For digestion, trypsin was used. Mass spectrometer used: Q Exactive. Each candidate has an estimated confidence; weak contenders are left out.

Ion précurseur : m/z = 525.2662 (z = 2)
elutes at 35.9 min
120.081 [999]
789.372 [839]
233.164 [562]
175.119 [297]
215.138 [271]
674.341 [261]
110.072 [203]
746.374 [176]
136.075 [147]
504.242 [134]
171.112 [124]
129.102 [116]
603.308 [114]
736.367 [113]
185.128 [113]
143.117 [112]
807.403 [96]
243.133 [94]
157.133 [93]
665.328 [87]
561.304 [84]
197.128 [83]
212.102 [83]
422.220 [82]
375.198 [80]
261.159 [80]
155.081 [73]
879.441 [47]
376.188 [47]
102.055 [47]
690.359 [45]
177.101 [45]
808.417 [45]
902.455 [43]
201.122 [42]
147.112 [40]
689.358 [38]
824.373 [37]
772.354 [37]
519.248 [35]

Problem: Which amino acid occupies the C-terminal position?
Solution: Arginine, written R.

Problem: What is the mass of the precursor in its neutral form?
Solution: By the relation M = (m/z − 1.00728) × 2, M is 1048.518 Da.

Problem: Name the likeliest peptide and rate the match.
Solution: FIDAVEAER (0.99)

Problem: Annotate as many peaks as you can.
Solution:
- E immonium, 102.055
- F immonium, 120.081
- internal-AV-CO, 143.117
- internal-AV, 171.112
- y1, 175.119
- a2, 233.164
- b2, 261.159
- y3, 375.198
- b3, 376.188
- y4, 504.242
- y5, 603.308
- y6, 674.341
- b7, 746.374
- y7, 789.372
- y8, 902.455

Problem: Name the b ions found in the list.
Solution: b2, b3 and b7.

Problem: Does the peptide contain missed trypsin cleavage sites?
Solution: It has none.